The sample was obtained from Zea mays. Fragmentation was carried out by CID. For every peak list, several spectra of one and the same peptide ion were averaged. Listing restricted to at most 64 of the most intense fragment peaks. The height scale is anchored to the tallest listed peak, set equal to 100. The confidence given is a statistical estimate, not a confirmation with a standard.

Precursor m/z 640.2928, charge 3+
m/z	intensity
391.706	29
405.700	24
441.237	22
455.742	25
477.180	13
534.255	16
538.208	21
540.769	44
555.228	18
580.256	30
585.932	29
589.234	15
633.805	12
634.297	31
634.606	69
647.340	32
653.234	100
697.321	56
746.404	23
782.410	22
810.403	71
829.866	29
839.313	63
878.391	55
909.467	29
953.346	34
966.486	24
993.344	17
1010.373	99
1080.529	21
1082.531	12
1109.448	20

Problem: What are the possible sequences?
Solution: YPIEHGIVGNWDDM(ox)EK
ID confidence: 0.99
Other contenders: none in contention

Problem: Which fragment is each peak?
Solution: 405.700 b7 2+; 477.180 y7 2+; 534.255 PIEHG internal; 538.208 y4; 540.769 b10 2+; 555.228 y9 2+; 585.932 y15 3+; 589.234 y5-CH4SO; 633.805 b11 2+; 634.606 parent-NH3 3+; 647.340 PIEHGI internal; 653.234 y5; 697.321 b6; 782.410 a7; 810.403 b7; 829.866 y14 2+; 839.313 y6; 878.391 y15 2+; 909.467 b8; 953.346 y7; 966.486 b9; 993.344 y8-NH3; 1010.373 y8; 1080.529 b10; 1109.448 y9